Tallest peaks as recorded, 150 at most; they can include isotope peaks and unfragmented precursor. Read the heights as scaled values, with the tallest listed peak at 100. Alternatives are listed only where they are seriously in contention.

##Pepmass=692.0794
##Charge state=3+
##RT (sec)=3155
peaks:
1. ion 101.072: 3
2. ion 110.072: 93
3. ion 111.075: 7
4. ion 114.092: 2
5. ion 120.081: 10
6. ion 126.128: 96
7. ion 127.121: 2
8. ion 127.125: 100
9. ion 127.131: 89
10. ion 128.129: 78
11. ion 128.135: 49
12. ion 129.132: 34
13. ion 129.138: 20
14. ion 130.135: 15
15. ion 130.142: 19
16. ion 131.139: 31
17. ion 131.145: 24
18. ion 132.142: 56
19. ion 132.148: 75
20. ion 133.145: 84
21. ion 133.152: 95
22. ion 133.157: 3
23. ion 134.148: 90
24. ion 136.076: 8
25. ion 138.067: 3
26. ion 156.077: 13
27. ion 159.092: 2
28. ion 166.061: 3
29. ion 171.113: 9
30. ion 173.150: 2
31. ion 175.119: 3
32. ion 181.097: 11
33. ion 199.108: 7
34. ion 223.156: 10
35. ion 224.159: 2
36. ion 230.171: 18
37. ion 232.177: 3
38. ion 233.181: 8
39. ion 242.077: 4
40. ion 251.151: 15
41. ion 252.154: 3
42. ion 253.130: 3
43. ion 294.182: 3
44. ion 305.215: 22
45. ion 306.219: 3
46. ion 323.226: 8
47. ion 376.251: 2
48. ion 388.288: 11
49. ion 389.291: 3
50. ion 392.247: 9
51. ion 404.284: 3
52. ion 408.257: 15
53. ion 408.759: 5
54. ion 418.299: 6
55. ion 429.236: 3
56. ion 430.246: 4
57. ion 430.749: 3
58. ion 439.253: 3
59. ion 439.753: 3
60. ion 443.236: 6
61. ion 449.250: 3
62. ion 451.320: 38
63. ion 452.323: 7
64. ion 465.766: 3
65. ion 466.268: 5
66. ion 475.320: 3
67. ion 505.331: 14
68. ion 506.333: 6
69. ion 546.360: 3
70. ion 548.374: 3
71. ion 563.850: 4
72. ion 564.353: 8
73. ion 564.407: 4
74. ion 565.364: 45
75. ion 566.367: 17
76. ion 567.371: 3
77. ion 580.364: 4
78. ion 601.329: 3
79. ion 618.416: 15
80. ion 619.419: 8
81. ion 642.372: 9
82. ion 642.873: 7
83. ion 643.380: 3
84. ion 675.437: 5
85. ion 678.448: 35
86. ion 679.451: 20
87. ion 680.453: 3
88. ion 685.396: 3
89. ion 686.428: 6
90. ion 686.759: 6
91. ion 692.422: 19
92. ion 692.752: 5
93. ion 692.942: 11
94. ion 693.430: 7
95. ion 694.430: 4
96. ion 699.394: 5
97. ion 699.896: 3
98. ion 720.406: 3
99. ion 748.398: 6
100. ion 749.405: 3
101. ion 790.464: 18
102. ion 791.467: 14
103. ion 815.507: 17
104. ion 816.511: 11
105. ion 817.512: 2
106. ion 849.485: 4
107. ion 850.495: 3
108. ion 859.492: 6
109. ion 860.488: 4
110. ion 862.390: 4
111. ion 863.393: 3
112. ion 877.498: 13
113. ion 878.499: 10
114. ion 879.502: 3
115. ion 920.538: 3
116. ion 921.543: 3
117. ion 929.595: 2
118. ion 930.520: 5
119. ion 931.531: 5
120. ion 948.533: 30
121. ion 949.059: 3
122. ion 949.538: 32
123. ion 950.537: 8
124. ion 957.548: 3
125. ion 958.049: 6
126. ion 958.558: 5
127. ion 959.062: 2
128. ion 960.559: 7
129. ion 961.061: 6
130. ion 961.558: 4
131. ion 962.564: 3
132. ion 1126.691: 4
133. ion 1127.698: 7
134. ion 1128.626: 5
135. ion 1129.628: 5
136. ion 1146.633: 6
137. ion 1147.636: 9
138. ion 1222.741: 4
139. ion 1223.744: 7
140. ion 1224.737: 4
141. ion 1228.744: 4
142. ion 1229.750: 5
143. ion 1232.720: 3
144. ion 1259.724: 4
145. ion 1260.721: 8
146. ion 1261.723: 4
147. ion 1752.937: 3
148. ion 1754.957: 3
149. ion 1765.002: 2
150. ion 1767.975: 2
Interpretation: [TMTpro]-SLLGDSAPTLHLNK[TMTpro]
Conf.: confident
Modifications: a TMTpro tag on the N-terminus and a TMTpro tag on K14
Matched intensity: 80%
Bond coverage: 12 of 13
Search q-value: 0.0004
From protein: Arf-GAP domain and FG repeat-containing protein 1 (AGFG1, P52594)
Position in protein: 162-175
Protein's organism: Homo sapiens
Measured neutral mass: 2073.216 Da
Fragment annotation: 110.072 is imm(H) | 111.075 is imm(H) M+1 | 126.128 is reporter ion | 127.121 is reporter ion | 127.125 is reporter ion | 127.131 is reporter ion | 128.129 is reporter ion | 128.135 is reporter ion | 129.132 is reporter ion | 129.138 is reporter ion | 130.135 is reporter ion | 130.142 is reporter ion | 131.139 is reporter ion | 131.145 is reporter ion | 132.142 is reporter ion | 132.148 is reporter ion | 133.145 is reporter ion | 133.152 is reporter ion | 133.157 is reporter ion | 134.148 is reporter ion | 171.113 is internal LG | 181.097 is internal PT-H2O | 199.108 is internal PT | 223.156 is internal LH-CO | 224.159 is internal LH-CO M+1 | 251.151 is internal LH | 252.154 is internal LH M+1 | 305.215 is intact tag | 306.219 is intact tag M+1 | 392.247 is b1 | 408.257 is y4++ | 408.759 is y4++ M+1 | 449.250 is internal PTLH | 451.320 is y1 | 452.323 is y1 M+1 | 505.331 is b2 | 506.333 is b2 M+1 | 563.850 is y7++ | 565.364 is y2 | 566.367 is y2 M+1 | 567.371 is y2 M+2 | 618.416 is b3 | 619.419 is b3 M+1 | 675.437 is b4 | 678.448 is y3 | 679.451 is y3 M+1 | 680.453 is y3 M+2 | 790.464 is b5 | 791.467 is b5 M+1 | 815.507 is y4 | 816.511 is y4 M+1 | 817.512 is y4 M+2 | 859.492 is b6-H2O | 860.488 is b6-H2O M+1 | 877.498 is b6 | 878.499 is b6 M+1 | 879.502 is b6 M+2 | 920.538 is a7 | 921.543 is a7 M+1 | 930.520 is b7-H2O | 931.531 is b7-H2O M+1 | 948.533 is b7 | 949.538 is b7 M+1 | 950.537 is b7 M+2 | 1126.691 is y7 | 1128.626 is b9-H2O | 1129.628 is b9-H2O M+1 | 1146.633 is b9 | 1259.724 is b10

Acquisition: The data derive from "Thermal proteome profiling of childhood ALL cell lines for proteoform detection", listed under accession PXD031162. Derived from Homo sapiens. Conditions of this sample: material: cells; health: childhood B cell precursor acute lymphoblastic leukemia; extract: soluble protein after heat treatment; fraction: 55. Protein cleavage by trypsin. Spectra were acquired by HCD fragmentation; the instrument was Q Exactive HF.